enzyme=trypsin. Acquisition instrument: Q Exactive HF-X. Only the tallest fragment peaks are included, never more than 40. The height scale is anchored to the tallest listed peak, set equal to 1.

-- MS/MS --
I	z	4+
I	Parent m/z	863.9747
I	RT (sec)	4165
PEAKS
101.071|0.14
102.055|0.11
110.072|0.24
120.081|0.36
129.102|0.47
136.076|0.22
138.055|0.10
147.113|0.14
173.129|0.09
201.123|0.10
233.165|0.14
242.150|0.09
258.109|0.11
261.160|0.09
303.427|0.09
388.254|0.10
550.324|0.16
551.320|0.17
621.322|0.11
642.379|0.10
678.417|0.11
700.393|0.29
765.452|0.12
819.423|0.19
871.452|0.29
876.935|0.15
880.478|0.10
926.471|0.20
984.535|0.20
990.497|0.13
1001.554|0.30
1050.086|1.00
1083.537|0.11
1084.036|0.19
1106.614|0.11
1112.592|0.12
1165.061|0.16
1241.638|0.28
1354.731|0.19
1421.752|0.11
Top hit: KLSLAENDLQELPPELLKGLEELDTLYLQK [90%]
Modified residues: none; Monoisotopic mass: 3451.8702 Da; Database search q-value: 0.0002; Precursor neutral mass: 3451.870 Da; Order not fixed by the main ion series: K1-E6, N7-D8, P14-K18, G19-L23, T25-L26, L28-Q29
Marked peaks: 101.071 (immonium Q), 102.055 (immonium E), 129.102 (y1-H2O+), 136.076 (immonium Y), 147.113 (y1+), 173.129 (LS-CO internal), 201.123 (LS internal), 242.150 (LQ internal), 258.109 (QE internal), 388.254 (y3+), 550.324 (PPELL internal), 551.320 (y4+), 621.322 (b11++), 642.379 (b6+), 678.417 (PPELLK internal), 700.393 (y18+++), 765.452 (y6+), 871.452 (b8+), 880.478 (y7+), 984.535 (b9+), 1001.554 (y17++), 1050.086 (y18++), 1112.592 (b10+), 1241.638 (b11+), 1354.731 (b12+), 1421.752 (y12+)